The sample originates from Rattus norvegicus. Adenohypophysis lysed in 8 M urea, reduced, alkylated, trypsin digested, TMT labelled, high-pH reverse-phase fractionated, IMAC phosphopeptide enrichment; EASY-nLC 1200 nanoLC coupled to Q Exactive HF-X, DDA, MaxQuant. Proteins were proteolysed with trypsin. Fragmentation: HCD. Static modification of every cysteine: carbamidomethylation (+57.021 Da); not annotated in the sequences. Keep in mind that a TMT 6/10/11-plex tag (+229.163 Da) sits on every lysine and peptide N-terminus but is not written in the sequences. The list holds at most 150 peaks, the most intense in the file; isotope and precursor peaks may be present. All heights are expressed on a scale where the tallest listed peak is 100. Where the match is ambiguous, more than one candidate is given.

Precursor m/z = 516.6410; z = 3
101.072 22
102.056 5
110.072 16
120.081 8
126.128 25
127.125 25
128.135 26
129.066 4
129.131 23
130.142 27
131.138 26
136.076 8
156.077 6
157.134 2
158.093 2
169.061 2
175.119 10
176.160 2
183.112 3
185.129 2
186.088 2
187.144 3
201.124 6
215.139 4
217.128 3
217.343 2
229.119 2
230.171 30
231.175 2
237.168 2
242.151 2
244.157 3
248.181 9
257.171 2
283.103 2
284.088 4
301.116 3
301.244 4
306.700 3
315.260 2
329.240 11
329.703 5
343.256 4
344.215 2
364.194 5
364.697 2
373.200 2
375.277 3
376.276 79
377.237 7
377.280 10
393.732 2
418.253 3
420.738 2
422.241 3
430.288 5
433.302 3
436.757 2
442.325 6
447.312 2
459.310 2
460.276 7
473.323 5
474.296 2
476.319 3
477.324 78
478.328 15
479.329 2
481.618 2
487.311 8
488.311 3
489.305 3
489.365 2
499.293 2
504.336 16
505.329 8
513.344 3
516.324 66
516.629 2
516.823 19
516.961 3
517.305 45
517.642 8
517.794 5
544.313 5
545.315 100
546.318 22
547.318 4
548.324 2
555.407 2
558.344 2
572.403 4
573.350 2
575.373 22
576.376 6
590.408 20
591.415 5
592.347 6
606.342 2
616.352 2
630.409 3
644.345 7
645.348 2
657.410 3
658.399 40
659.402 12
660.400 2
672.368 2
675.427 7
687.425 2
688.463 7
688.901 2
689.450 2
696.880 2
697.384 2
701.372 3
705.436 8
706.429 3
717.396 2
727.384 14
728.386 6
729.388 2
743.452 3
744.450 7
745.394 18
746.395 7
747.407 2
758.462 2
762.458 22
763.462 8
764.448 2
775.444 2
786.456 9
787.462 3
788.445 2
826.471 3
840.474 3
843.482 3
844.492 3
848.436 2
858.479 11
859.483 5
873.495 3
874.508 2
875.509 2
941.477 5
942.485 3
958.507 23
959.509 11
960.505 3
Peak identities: 376.28 y1 +K | 477.32 y2 +T | 590.41 y3 +L | 705.44 y4 +D | 762.46 y5 +G | 329.24 b1 +V | 430.29 b2 +T | 545.32 b3 +D | 658.40 b4 +L | 786.46 b5 +Q | 843.48 b6 +G | 958.51 b7 +D | 459.31 y2-H2O | 572.40 y3-H2O | 687.43 y4-H2O | 344.22 y4-H2O^2+ | 744.45 y5-H2O | 873.50 y6-NH3 | 436.76 y6-H2O^2+ | 941.48 b7-NH3 | 301.24 a1 | 630.41 a4 | 758.46 a5 | 158.09 QG-CO internal | 186.09 QG internal | 187.14 LT-CO internal | 201.12 DL-CO internal | 215.14 LT internal | 229.12 DL internal | 242.15 LQ internal | 301.12 QGD internal | 101.07 imm. Q | 230.17 tag ion | 126.13 tag reporter | 127.13 tag reporter | 128.14 tag reporter | 129.13 tag reporter | 130.14 tag reporter | 131.14 tag reporter | 231.18 tag ion M+1 | 377.28 y1 M+1 | 478.33 y2 M+1 | 479.33 y2 M+2 | 546.32 b3 M+1 | 547.32 b3 M+2 | 548.32 b3 M+3 | 591.42 y3 M+1 | 659.40 b4 M+1 | 660.40 b4 M+2 | 763.46 y5 M+1 | 787.46 b5 M+1 | 844.49 b6 M+1 | 942.49 b7-NH3 M+1 | 959.51 b7 M+1 | 960.51 b7 M+2
Candidate: VTDLQGDLTK - 99%
Modifications: only the fixed ones
Formula: C62[13C]8H120N14[15N]2O22
Calculated mass: 1546.8972 Da
Precursor error: +2.6 ppm
Matched intensity: 59%
Cleavages seen: 9 of 9
Organism: Rattus norvegicus